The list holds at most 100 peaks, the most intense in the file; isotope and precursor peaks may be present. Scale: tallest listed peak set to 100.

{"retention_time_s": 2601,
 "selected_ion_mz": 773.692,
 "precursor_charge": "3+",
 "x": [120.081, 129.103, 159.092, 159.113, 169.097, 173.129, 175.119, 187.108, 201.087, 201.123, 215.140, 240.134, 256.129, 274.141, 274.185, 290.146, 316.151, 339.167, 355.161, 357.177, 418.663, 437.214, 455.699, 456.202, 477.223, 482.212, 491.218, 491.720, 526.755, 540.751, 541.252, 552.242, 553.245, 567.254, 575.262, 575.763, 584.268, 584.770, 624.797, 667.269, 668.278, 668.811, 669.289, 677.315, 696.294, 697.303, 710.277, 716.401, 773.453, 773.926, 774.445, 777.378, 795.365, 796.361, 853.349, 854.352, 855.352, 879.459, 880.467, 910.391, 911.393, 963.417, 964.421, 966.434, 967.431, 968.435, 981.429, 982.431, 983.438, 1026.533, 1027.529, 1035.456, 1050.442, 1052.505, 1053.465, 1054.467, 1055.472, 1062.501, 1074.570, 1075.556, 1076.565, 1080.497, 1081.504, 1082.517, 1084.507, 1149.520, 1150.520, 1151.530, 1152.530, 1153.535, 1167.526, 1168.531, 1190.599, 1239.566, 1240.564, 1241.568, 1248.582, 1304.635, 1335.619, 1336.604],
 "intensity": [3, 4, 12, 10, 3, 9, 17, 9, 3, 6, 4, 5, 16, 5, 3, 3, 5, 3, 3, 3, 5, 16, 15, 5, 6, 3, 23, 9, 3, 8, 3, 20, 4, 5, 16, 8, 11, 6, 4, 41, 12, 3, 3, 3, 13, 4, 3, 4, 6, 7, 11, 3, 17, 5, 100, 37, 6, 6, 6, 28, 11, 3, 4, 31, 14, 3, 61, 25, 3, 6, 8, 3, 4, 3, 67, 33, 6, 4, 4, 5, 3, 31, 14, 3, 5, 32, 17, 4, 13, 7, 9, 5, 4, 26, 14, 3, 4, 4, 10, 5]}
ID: SLDHNEVDAVSVSLWDDFDR
Conf.: confident
Molecular formula: C100H147N27O37 | Monoisotopic mass: 2318.0451 Da | Protein match: 4Fe-4S ferredoxin iron-sulfur binding domain-containing protein (Celly_1857, F0RCI3) | Taxon: Cellulophaga lytica | Peptide ends: one end was not made by the enzyme
Fragment matches: 120.081 (imm F); 159.092 (imm W); 159.113 (int. VS-CO); 169.097 (int. VS-H2O); 173.129 (a(2)); 175.119 (y(1)); 187.108 (int. VS); 201.123 (b(2)); 256.129 (int. SVS-H2O); 274.141 (int. SVS); 290.146 (y(2)); 316.151 (b(3)); 418.663 (y(6)-NH3²⁺); 437.214 (y(3)); 455.699 (b(8)²⁺); 456.202 (b(8)²⁺ isotope); 482.212 (b(9)-H2O²⁺); 491.218 (b(9)²⁺); 491.720 (b(9)²⁺ isotope); 540.751 (b(10)²⁺); 541.252 (b(10)²⁺ isotope); 552.242 (y(4)); 553.245 (y(4) isotope); 567.254 (b(5)); 575.262 (b(11)-H2O²⁺); 575.763 (b(11)-H2O²⁺ isotope); 584.268 (b(11)²⁺); 584.770 (b(11)²⁺ isotope); 624.797 (b(12)-H2O²⁺); 667.269 (y(5)); 668.278 (y(5) isotope); 668.811 (b(13)-NH3²⁺); 677.315 (b(13)²⁺); 696.294 (b(6)); 697.303 (b(6) isotope); 795.365 (b(7)); 796.361 (b(7) isotope); 853.349 (y(6)); 854.352 (y(6) isotope); 855.352 (y(6) 2nd isotope); 910.391 (b(8)); 911.393 (b(8) isotope); 963.417 (b(9)-H2O); 966.434 (y(7)); 967.431 (y(7) isotope); 968.435 (y(7) 2nd isotope); 981.429 (b(9)); 982.431 (b(9) isotope); 983.438 (b(9) 2nd isotope); 1035.456 (y(8)-H2O); 1052.505 (a(10)); 1053.465 (y(8)); 1054.467 (y(8) isotope); 1055.472 (y(8) 2nd isotope); 1080.497 (b(10)); 1081.504 (b(10) isotope); 1149.520 (b(11)-H2O); 1150.520 (b(11)-H2O isotope); 1151.530 (b(11)-H2O 2nd isotope); 1152.530 (y(9)); 1153.535 (y(9) isotope); 1167.526 (b(11)); 1168.531 (b(11) isotope); 1239.566 (y(10)); 1240.564 (y(10) isotope); 1241.568 (y(10) 2nd isotope); 1248.582 (b(12)-H2O); 1335.619 (b(13)-H2O); 1336.604 (b(13)-NH3)

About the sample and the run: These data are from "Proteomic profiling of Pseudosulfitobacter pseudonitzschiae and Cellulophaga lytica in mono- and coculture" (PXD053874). Species in the dataset: Cellulophaga lytica and Pseudosulfitobacter pseudonitzschiae. Cells harvested from RMAR agar plates, lysed in SDS/DTT buffer by sonication, digested using protein aggregation capture on microparticles; nano-LC (nLC1000) Orbitrap Exploris 480 data-dependent MS/MS, label-free quantification with MaxQuant. Protease for the digest: trypsin. The fragmentation method was HCD, and the measurements were made on Orbitrap Exploris 480.